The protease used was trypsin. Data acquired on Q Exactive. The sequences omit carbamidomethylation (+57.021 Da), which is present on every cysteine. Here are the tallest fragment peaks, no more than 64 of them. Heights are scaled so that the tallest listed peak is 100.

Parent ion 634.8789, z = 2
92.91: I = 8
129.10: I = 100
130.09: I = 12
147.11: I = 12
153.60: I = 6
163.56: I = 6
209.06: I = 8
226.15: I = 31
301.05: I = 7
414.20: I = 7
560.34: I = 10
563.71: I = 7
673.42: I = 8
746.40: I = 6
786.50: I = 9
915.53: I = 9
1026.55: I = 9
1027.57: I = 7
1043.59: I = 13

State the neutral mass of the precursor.
1267.743 Da = 2 × (m/z − 1.00728).

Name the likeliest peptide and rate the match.
1. PKQELLGEVKK (99%)

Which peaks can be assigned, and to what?
y1-H2O	129.10
y1-NH3	130.09
y1	147.11
b2	226.15
y5	560.34
y6	673.42
y7	786.50
y8	915.53
y9	1043.59